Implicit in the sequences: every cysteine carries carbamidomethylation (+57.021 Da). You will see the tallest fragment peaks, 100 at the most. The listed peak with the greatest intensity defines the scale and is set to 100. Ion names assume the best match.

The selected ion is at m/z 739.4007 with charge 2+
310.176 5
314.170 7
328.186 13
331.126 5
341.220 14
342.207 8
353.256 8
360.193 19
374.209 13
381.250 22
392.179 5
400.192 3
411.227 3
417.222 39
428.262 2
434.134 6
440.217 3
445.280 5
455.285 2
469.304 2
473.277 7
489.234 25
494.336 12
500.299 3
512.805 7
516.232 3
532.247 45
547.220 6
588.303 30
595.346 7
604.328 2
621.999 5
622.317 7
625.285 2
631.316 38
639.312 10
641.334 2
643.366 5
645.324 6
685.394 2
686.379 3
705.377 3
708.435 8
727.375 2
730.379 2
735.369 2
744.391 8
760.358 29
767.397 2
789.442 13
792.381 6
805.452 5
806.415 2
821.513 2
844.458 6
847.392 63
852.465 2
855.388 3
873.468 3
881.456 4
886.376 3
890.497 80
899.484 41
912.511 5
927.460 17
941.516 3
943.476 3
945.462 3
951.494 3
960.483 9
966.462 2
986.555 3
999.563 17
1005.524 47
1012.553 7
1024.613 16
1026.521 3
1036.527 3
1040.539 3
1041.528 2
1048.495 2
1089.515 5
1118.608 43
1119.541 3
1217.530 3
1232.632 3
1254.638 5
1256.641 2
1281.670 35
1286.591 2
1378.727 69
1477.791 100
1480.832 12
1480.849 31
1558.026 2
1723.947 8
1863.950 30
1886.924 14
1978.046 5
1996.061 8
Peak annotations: 890.50 (y(8)); 1005.52 (y(9)); 1118.61 (y(10)); 1281.67 (y(11)); 641.33 (y(11)++); 1378.73 (y(12)); 360.19 (b(3)); 473.28 (b(4)); 588.30 (b(5)); 1048.50 (b(9)); 1119.54 (b(10)); 1232.63 (b(11)); 873.47 (y(8)-NH3); 445.28 (a(4)); 1477.79 (precursor); 314.17 (internal EAL); 374.21 (internal PYL); 392.18 (internal YLD); 489.23 (internal PYLD); 645.32 (internal PSFEAL)
Proposed peptide: VPYLDPSFEALVK [secure, 99%]
Chemical formula: C71H108N14O20 | Intensity explained: 41% | Backbone bonds with an ion: 8 of 12 | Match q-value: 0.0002 | Protein match: BAR domain-containing protein (BJF96_g9709, A0A2J8DGB0) | Neutral mass: 1476.787 Da

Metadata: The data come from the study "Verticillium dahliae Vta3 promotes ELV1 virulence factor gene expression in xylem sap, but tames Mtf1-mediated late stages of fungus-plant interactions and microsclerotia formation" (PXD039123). This sample is of Verticillium dahliae JR2 origin. Sample details: strain: JR2; material: mycelium; medium: potato dextrose medium; time: 5 days growth; extract: GFP-Trap pull-down eluate. Digestion protease: trypsin. Recorded on Q Exactive HF. Note that fragments of known charge are reported as if singly charged.